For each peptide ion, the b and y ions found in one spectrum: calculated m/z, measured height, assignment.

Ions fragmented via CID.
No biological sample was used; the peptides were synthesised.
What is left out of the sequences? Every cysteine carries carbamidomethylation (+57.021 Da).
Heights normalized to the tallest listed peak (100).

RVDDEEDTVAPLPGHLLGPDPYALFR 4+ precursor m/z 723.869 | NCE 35
```text
1130.496 (4.0%) b(10)
1059.459 (6.0%) b(9)
1035.526 (1.0%) y(9)
967.038 (3.0%) y(18)(2+)
960.391 (6.0%) b(8)
917.504 (42.0%) y(17)(2+)
881.986 (100.0%) y(16)(2+)
872.929 (1.0%) b(16)(2+)
859.343 (2.0%) b(7)
841.424 (2.0%) y(23)(3+)
833.459 (2.0%) y(15)(2+)
776.917 (7.0%) y(14)(2+)
766.425 (3.0%) y(6)
744.316 (1.0%) b(6)
709.683 (5.0%) b(20)(3+)
699.880 (2.0%) y(12)(2+)
670.820 (3.0%) b(12)(2+)
645.028 (2.0%) y(18)(3+)
615.273 (2.0%) b(5)
614.278 (2.0%) b(11)(2+)
612.005 (23.0%) y(17)(3+)
588.326 (21.0%) y(16)(3+)
565.752 (27.0%) b(10)(2+)
530.233 (17.0%) b(9)(2+)
518.267 (2.0%) y(9)(2+)
480.699 (7.0%) b(8)(2+)
```

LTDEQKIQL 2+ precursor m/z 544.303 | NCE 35
```text
974.515 (6.0%) y(8)
956.505 (20.0%) b(8)
873.468 (57.0%) y(7)
828.446 (100.0%) b(7)
758.441 (15.0%) y(6)
715.362 (15.0%) b(6)
629.398 (23.0%) y(5)
587.267 (17.0%) b(5)
501.340 (22.0%) y(4)
487.761 (16.0%) y(8)(2+)
478.756 (56.0%) b(8)(2+)
459.209 (13.0%) b(4)
437.237 (5.0%) y(7)(2+)
414.727 (6.0%) b(7)(2+)
373.245 (6.0%) y(3)
358.185 (2.0%) b(6)(2+)
330.166 (6.0%) b(3)
260.160 (14.0%) y(2)
215.139 (15.0%) b(2)
```

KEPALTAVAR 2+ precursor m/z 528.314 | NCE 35
```text
927.526 (17.0%) y(9)
881.509 (1.0%) b(9)
798.483 (100.0%) y(8)
701.430 (3.0%) y(7)
640.366 (2.0%) b(6)
630.393 (5.0%) y(6)
539.319 (2.0%) b(5)
517.309 (13.0%) y(5)
464.267 (4.0%) y(9)(2+)
426.235 (2.0%) b(4)
416.262 (7.0%) y(4)
399.745 (26.0%) y(8)(2+)
345.224 (2.0%) y(3)
258.145 (5.0%) b(2)
246.156 (3.0%) y(2)
175.119 (1.0%) y(1)
```

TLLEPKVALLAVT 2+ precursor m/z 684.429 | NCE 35
```text
1149.724 (12.0%) b(11)
1078.687 (6.0%) b(10)
1040.635 (2.0%) y(10)
965.603 (3.0%) b(9)
911.592 (4.0%) y(9)
852.519 (1.0%) b(8)
814.540 (1.0%) y(8)
781.482 (1.0%) b(7)
633.905 (5.0%) y(12)(2+)
624.900 (100.0%) b(12)(2+)
587.376 (2.0%) y(6)
577.363 (3.0%) y(11)(2+)
575.366 (75.0%) b(11)(2+)
554.318 (2.0%) b(5)
539.847 (8.0%) b(10)(2+)
516.339 (1.0%) y(5)
457.266 (5.0%) b(4)
456.300 (2.0%) y(9)(2+)
328.223 (2.0%) b(3)
290.171 (1.0%) y(3)
219.134 (2.0%) y(2)
```

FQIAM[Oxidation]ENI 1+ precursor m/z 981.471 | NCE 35
```text
850.376 (100.0%) b(7)
834.403 (7.0%) y(7)
736.333 (90.0%) b(6)
706.344 (61.0%) y(6)
607.291 (42.0%) b(5)
593.260 (47.0%) y(5)
522.223 (37.0%) y(4)
460.255 (9.0%) b(4)
389.218 (4.0%) b(3)
375.187 (5.0%) y(3)
```

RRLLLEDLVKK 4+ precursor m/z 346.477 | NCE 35
```text
554.846 (5.0%) b(9)(2+)
505.311 (18.0%) b(8)(2+)
487.360 (2.0%) y(4)
448.769 (100.0%) b(7)(2+)
422.761 (2.0%) y(7)(2+)
412.931 (4.0%) b(10)(3+)
391.256 (15.0%) b(6)(2+)
374.276 (17.0%) y(3)
357.566 (2.0%) y(9)(3+)
337.210 (2.0%) b(8)(3+)
326.734 (7.0%) b(5)(2+)
313.210 (2.0%) b(2)
301.697 (6.0%) y(5)(2+)
275.208 (10.0%) y(2)
270.192 (1.0%) b(4)(2+)
244.481 (10.0%) y(6)(3+)
244.184 (35.0%) y(4)(2+)
213.650 (2.0%) b(3)(2+)
201.467 (1.0%) y(5)(3+)
187.642 (2.0%) y(3)(2+)
147.113 (4.0%) y(1)
```